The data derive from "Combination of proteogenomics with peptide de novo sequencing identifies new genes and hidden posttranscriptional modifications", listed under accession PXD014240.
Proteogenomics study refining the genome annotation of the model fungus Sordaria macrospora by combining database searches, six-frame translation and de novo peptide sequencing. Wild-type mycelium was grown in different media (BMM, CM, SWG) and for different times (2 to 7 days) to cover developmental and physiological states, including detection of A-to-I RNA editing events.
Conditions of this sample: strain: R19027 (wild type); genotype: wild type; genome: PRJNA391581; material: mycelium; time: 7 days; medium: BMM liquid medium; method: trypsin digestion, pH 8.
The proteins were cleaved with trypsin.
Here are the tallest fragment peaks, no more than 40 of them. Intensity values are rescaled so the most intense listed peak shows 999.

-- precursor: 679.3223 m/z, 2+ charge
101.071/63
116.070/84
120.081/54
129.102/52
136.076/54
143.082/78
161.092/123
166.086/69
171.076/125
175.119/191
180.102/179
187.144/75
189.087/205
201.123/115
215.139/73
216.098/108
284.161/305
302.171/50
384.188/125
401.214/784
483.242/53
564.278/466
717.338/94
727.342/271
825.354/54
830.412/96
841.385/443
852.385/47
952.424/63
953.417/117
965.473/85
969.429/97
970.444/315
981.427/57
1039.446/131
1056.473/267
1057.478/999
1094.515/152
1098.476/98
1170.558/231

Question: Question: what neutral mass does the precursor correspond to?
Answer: That works out to 1356.630 Da: (m/z − 1.00728) × 2.

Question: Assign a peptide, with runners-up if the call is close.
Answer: STLSQNYYPER, 99%

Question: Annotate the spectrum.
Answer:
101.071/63 Imm-Q
116.070/84 ?
120.081/54 ?
129.102/52 ?
136.076/54 Imm-Y
143.082/78 ?
161.092/123 a2
166.086/69 ?
171.076/125 b2-H2O
175.119/191 y1
180.102/179 ?
187.144/75 internal TL-CO
189.087/205 b2
201.123/115 internal LS
215.139/73 internal TL
216.098/108 internal SQ
284.161/305 b3-H2O
302.171/50 b3
384.188/125 y3-NH3
401.214/784 y3
483.242/53 ?
564.278/466 y4
717.338/94 ?
727.342/271 y5
825.354/54 ?
830.412/96 ?
841.385/443 y6
852.385/47 ?
952.424/63 y7-NH3
953.417/117 ?
965.473/85 ?
969.429/97 ?
970.444/315 ?
981.427/57 ?
1039.446/131 y8-NH3
1056.473/267 y8
1057.478/999 ?
1094.515/152 ?
1098.476/98 ?
1170.558/231 ?